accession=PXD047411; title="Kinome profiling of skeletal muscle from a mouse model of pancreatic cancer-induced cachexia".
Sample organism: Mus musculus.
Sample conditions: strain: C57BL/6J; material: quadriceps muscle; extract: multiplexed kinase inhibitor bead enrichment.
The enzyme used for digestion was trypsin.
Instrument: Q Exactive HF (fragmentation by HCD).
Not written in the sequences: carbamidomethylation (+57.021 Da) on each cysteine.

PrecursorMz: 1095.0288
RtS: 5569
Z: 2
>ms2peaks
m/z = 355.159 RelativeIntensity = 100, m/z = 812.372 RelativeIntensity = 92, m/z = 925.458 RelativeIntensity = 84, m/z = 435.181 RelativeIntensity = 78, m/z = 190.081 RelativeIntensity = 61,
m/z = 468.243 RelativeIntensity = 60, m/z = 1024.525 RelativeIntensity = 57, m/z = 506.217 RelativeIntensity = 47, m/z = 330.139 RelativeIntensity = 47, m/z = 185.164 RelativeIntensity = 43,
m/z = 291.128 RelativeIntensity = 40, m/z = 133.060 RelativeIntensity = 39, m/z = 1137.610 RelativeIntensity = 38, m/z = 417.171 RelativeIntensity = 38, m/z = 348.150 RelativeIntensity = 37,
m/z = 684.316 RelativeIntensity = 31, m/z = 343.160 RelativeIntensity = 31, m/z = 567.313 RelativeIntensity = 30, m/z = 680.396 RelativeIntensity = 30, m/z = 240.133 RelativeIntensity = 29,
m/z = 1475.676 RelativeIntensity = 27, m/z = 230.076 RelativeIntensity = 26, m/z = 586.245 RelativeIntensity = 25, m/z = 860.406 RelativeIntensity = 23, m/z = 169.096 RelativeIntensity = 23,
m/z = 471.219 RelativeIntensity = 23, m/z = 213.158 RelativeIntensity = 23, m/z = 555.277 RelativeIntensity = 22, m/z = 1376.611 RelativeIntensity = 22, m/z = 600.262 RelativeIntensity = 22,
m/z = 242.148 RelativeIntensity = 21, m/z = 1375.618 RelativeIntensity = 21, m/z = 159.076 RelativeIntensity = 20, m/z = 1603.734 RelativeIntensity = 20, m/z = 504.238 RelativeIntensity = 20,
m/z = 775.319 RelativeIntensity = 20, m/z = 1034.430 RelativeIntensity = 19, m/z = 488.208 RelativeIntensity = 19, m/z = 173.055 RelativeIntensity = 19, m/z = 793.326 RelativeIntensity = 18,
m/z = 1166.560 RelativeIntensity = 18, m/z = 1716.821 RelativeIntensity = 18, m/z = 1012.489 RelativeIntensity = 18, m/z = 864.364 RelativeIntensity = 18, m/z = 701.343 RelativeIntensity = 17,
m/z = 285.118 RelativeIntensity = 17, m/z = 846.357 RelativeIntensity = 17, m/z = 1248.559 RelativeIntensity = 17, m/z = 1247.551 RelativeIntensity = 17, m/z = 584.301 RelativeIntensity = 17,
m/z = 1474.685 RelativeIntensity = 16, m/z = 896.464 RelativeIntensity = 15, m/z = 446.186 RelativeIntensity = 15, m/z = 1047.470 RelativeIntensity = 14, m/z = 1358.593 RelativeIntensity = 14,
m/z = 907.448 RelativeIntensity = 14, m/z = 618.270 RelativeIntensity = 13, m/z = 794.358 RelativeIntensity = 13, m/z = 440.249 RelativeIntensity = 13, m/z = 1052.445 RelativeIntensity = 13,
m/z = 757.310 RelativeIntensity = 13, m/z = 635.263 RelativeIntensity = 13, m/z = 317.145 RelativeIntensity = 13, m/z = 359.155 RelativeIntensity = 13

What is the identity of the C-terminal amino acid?
Asparagine, symbol N.

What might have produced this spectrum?
#1 VIPAADLSEQISTAGTEASGTGN (confidence 99%)

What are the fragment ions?
  133.060 y1
  190.081 y2
  291.128 y3
  348.150 y4
  435.181 y5
  506.217 y6
  635.263 y7
  793.326 y9
  864.364 y10
  1052.445 y12
  213.158 b2
  567.313 b6
  680.396 b7
  896.464 b9
  1024.525 b10
  1137.610 b11
  173.055 y2-NH3
  330.139 y4-H2O
  417.171 y5-H2O
  488.208 y6-H2O
  775.319 y9-H2O
  846.357 y10-H2O
  1034.430 y12-H2O
  185.164 a2
  159.076 int GT
  169.096 int PA
  240.133 int PAA
  242.148 int QI
  317.145 int STAG
  355.159 int PAAD
  359.155 int AGTE
  468.243 int PAADL
  555.277 int PAADLS

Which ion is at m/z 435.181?
Ion y5 is the peak at m/z 435.181: the last 5 residues (SGTGN), charge 1+.